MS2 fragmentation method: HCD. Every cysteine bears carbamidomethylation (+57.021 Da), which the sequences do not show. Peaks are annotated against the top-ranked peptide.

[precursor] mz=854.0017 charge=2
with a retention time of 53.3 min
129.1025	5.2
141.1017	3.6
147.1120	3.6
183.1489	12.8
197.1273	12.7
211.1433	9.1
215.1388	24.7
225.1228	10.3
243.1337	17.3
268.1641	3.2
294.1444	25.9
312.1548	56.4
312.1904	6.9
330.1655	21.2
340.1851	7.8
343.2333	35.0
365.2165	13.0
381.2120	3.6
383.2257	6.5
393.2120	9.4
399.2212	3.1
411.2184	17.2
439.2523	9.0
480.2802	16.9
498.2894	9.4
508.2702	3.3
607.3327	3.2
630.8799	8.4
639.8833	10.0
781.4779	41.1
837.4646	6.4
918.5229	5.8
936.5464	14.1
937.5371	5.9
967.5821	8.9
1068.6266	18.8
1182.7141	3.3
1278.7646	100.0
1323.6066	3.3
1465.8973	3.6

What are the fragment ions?
147.1120 y1 +K; 343.2333 y3 +PV; 781.4779 y7; 967.5821 y9 +SV; 1068.6266 y10 +T; 1278.7646 y12 +PL; 639.8833 y12²⁺; 243.1337 b2 +EI; 330.1655 b3 +S; 129.1025 y1-H2O; 630.8799 y12-H2O²⁺; 225.1228 b2-H2O; 312.1548 b3-H2O; 411.2184 b4-H2O; 508.2702 b5-H2O; 215.1388 a2; 183.1489 internal PL-CO; 197.1273 internal VP; 211.1433 internal PL; 312.1904 internal PLT; 340.1851 internal PEL; 399.2212 internal PLTS; 439.2523 internal VPEL; 498.2894 internal PLTSV

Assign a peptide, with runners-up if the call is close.
EISVPLTSVPELVPVK
Match confidence: secure
Alternatives: n/a